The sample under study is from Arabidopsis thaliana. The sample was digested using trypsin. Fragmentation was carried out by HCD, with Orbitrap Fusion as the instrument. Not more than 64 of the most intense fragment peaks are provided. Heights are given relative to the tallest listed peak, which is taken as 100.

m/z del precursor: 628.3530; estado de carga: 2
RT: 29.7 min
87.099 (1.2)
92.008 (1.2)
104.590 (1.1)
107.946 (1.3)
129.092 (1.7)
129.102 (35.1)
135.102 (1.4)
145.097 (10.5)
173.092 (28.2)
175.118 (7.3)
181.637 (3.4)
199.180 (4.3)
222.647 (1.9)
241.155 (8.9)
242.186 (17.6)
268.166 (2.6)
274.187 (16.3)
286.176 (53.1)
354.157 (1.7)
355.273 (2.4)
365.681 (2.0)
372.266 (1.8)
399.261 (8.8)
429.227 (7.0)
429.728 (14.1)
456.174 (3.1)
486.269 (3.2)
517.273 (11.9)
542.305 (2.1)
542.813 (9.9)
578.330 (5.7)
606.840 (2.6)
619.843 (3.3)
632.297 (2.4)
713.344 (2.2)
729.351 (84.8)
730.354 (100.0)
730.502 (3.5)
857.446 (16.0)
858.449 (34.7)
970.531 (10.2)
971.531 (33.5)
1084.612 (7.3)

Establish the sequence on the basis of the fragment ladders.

The precursor ion at m/z 628.3530 carries charge 2+, so its neutral mass is 1254.691 Da.

y series from the C-terminal end, starting value H2O + H+ (19.018):
y1 175.118: +156.100 = R
y2 274.187: +99.069 = V
y4 517.273: +243.086 = a gap (could be D + Q, or E + N, or G + W, in either order)
y5 632.297: +115.024 = D
y6 729.351: +97.054 = P
y7 857.446: +128.095 = K
y8 970.531: +113.085 = L/I
Between the last y ion and the whole peptide (MH+): 285.17 = a gap (could be V + W, in either order)

b series, read from the N-terminus, beginning at a proton (1.007):
b2 173.092: +172.085 = a gap (could be A + T, in either order)
b3 286.176: +113.084 = L/I
b4 399.261: +113.085 = L/I

The steps fix <gap 172.085>LLKPD<gap 243.086>VR, where a mass stands for residues that they leave open. L = Leu or Ile.

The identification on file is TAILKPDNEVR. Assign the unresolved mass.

TA accounts for the 172.085 gap (calc. 172.085).
NE accounts for the 243.086 gap (calc. 243.086).
Peptide mass: 1254.693 Da (calculated).

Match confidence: 0.99
Fragment assignments: 175.118 is y1, 274.187 is y2, 517.273 is y4, 632.297 is y5, 729.351 is y6, 857.446 is y7, 429.227 is y7²⁺, 970.531 is y8, 542.305 is y9²⁺, 173.092 is b2, 286.176 is b3, 399.261 is b4, 268.166 is b3-H2O, 145.097 is a2, 619.843 is p-NH3²⁺, 242.186 is LK internal, 456.174 is PDNE internal